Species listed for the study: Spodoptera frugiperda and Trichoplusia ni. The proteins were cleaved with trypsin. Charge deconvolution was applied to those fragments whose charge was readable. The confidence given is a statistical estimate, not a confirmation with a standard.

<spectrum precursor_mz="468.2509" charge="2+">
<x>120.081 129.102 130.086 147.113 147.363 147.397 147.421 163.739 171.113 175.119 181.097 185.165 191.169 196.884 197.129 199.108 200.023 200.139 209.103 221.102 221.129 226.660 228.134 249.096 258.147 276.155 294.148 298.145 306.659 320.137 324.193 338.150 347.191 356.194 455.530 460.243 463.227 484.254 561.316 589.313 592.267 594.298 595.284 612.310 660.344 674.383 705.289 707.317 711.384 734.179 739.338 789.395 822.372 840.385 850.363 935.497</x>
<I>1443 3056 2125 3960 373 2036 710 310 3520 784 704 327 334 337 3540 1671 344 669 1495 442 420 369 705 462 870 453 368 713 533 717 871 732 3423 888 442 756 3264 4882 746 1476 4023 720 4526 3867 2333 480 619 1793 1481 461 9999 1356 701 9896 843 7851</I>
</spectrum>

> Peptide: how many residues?
Number of residues: 8.

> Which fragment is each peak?
147.113 = y1 +K, 276.155 = y2 +E, 347.191 = y3 +A, 484.254 = y4 +H, 612.310 = y5 +Q, 306.659 = y5²⁺, 711.384 = y6 +V, 356.194 = y6²⁺, 324.193 = b3 +(pyro)-QLV, 589.313 = b5 +QH, 660.344 = b6 +A, 789.395 = b7 +E, 129.102 = y1-H2O, 130.086 = y1-NH3, 258.147 = y2-H2O, 594.298 = y5-H2O, 595.284 = y5-NH3, 298.145 = y5-NH3²⁺, 197.129 = a2, 561.316 = a5, 935.497 = precursor

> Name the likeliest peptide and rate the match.
(pyro)-QLVQHAEK (confidence 99%)

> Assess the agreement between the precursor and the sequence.
The calculated value is m/z 468.2509, and the resulting error is 0.0 ppm.